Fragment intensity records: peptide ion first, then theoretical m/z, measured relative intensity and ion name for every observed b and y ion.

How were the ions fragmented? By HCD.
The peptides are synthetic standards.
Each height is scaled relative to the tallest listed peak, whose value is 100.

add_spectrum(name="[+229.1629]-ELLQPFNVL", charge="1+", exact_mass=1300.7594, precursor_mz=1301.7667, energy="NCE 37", mzs=[359.213, 472.297, 585.381, 589.334, 713.440, 810.492, 957.561, 1071.604], intensities=[77, 100, 83, 2, 61, 1, 3, 4], assignment=["b1", "b2", "b3", "y5", "b4", "b5", "b6", "b7"])

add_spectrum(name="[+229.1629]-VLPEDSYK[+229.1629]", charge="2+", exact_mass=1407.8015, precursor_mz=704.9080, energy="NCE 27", mzs=[329.239, 376.276, 442.323, 484.250, 539.339, 540.792, 626.371, 668.418, 741.398, 783.445, 870.441, 967.493, 1033.540, 1080.578], intensities=[67, 14, 100, 8, 3, 11, 52, 6, 8, 31, 3, 54, 2, 21], assignment=["b1", "y1", "b2", "y6^2+", "y2", "y7^2+", "y3", "b4", "y4", "b5", "y5", "y6", "b7", "y7"])

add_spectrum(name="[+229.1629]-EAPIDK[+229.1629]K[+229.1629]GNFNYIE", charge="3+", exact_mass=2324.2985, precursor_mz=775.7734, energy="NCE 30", mzs=[148.060, 261.145, 359.213, 430.250, 556.839, 640.387, 735.468, 755.414, 763.979, 785.953, 821.001, 843.467, 894.535, 948.535, 951.556, 984.054, 1033.088], intensities=[6, 6, 28, 28, 6, 6, 8, 67, 6, 100, 8, 8, 6, 17, 14, 19, 11], assignment=["y1", "y2", "b1", "b2", "b6^2+", "b4", "b7^2+", "b5", "b8^2+", "y9^2+", "b9^2+", "y10^2+", "b10^2+", "y12^2+", "b11^2+", "y13^2+", "b12^2+"])

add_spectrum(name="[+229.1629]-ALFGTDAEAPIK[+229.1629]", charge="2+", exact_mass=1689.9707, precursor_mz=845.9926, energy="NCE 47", mzs=[301.207, 376.276, 414.291, 489.360, 561.360, 586.413, 618.381, 657.450, 719.429, 834.456, 857.529, 905.493, 1034.536], intensities=[100, 38, 43, 5, 12, 19, 7, 5, 2, 19, 1, 5, 4], assignment=["b1", "y1", "b2", "y2", "b3", "y3", "b4", "y4", "b5", "b6", "y6", "b7", "b8"])

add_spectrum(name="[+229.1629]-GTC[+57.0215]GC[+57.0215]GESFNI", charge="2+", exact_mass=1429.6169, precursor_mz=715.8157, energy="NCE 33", mzs=[132.102, 246.145, 287.192, 388.239, 393.213, 548.270, 605.291, 765.322, 822.344, 951.386, 1038.418, 1185.487, 1299.530], intensities=[5, 41, 4, 10, 4, 23, 28, 78, 39, 100, 65, 26, 11], assignment=["y1", "y2", "b1", "b2", "y3", "b3", "b4", "b5", "b6", "b7", "b8", "b9", "b10"])

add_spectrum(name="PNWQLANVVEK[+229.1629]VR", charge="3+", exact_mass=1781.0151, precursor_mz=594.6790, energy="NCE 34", mzs=[175.119, 212.103, 274.187, 316.226, 380.748, 398.182, 430.282, 479.816, 526.241, 536.837, 572.356, 628.898, 631.445, 639.325, 692.927, 760.488, 785.967, 842.988, 859.556, 958.625, 1072.668, 1143.705, 1256.789], intensities=[14, 80, 1, 6, 4, 20, 5, 7, 8, 22, 78, 100, 3, 2, 73, 4, 85, 44, 7, 3, 4, 5, 4], assignment=["y1", "b2", "y2", "y3^2+", "y4^2+", "b3", "y5^2+", "y6^2+", "b4", "y7^2+", "y8^2+", "y9^2+", "y3", "b5", "y10^2+", "y4", "y11^2+", "y12^2+", "y5", "y6", "y7", "y8", "y9"])

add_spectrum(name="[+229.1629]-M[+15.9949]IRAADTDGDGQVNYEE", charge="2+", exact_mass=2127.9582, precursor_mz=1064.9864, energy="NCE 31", mzs=[277.103, 377.206, 440.166, 490.290, 554.209, 560.287, 646.311, 653.278, 674.822, 738.851, 788.385, 838.358, 845.407, 903.492, 926.938, 991.460, 1004.540, 1010.406, 1119.567, 1226.481, 1291.615, 1476.695, 1575.763], intensities=[12, 6, 14, 4, 21, 43, 67, 6, 5, 72, 43, 12, 100, 33, 37, 44, 4, 15, 35, 5, 17, 5, 3], assignment=["y2", "b1", "y3", "b2", "y4", "b8^2+", "b10^2+", "y5", "b11^2+", "b12^2+", "b13^2+", "y7", "b14^2+", "b6", "b15^2+", "b16^2+", "b7", "y9", "b8", "y11", "b10", "b12", "b13"])

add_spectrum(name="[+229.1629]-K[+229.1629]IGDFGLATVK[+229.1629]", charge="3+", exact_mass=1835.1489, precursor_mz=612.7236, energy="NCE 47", mzs=[294.218, 350.760, 376.276, 379.270, 436.784, 475.344, 510.318, 538.829, 576.392, 587.428, 595.371, 630.889, 647.429, 700.512, 760.513, 817.534, 872.561, 964.603, 1019.629, 1076.651, 1136.651, 1189.734], intensities=[18, 4, 50, 6, 100, 18, 12, 37, 14, 10, 11, 5, 11, 1, 2, 3, 11, 3, 2, 5, 1, 2], assignment=["b1^2+", "b2^2+", "y1", "b3^2+", "b4^2+", "y2", "b5^2+", "b6^2+", "y3", "b1", "b7^2+", "b8^2+", "y4", "b2", "y5", "y6", "b4", "y7", "b5", "b6", "y9", "b7"])

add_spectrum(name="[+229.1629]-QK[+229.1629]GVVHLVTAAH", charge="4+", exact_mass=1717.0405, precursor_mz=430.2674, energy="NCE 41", mzs=[156.077, 227.114, 298.151, 358.247, 369.906, 386.758, 399.199, 407.601, 436.292, 485.826, 498.267, 554.356, 610.898, 611.351, 772.508, 871.577, 970.645], intensities=[90, 21, 7, 6, 7, 39, 12, 1, 100, 80, 6, 23, 2, 1, 3, 6, 4], assignment=["y1", "y2", "y3", "b2^2+", "b6^3+", "b3^2+", "y4", "b7^3+", "b4^2+", "b5^2+", "y5", "b6^2+", "b7^2+", "y6", "b3", "b4", "b5"])

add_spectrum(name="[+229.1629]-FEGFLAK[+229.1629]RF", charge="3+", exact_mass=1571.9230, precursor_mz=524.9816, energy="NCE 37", mzs=[166.086, 322.187, 375.745, 377.239, 432.287, 506.281, 534.332, 563.303, 598.853, 626.379, 679.445, 750.482, 823.455, 863.566, 894.492, 1067.656, 1196.699], intensities=[8, 3, 6, 19, 7, 43, 65, 100, 56, 64, 4, 8, 36, 6, 16, 8, 10], assignment=["y1", "y2", "y4^2+", "b1", "y5^2+", "b2", "y7^2+", "b3", "y8^2+", "b7^2+", "y3", "y4", "b5", "y5", "b6", "y7", "y8"])

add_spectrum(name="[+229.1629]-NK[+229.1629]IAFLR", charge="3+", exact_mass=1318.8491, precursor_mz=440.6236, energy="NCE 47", mzs=[175.119, 288.203, 344.213, 351.239, 407.781, 435.271, 443.300, 506.309, 516.834, 619.393, 701.471, 814.555], intensities=[100, 10, 25, 74, 45, 7, 29, 15, 2, 6, 4, 1], assignment=["y1", "y2", "b1", "b2^2+", "b3^2+", "y3", "b4^2+", "y4", "b5^2+", "y5", "b2", "b3"])

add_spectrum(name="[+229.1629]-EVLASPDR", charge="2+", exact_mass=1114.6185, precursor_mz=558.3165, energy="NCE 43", mzs=[175.119, 290.146, 359.213, 387.199, 458.281, 474.231, 545.268, 571.365, 642.402, 658.352, 729.434, 757.420, 941.514], intensities=[100, 1, 44, 10, 31, 5, 5, 25, 19, 5, 10, 9, 4], assignment=["y1", "y2", "b1", "y3", "b2", "y4", "y5", "b3", "b4", "y6", "b5", "y7", "b7"])

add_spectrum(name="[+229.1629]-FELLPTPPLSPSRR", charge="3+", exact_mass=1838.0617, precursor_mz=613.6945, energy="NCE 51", mzs=[175.119, 258.156, 301.672, 331.220, 358.214, 377.239, 406.741, 455.267, 506.281, 515.305, 602.337, 619.365, 715.421, 732.449, 812.474], intensities=[25, 1, 1, 2, 1, 22, 5, 3, 100, 2, 2, 49, 1, 14, 2], assignment=["y1", "y4^2+", "y5^2+", "y2", "y6^2+", "b1", "y7^2+", "y8^2+", "b2", "y4", "y5", "b3", "y6", "b4", "y7"])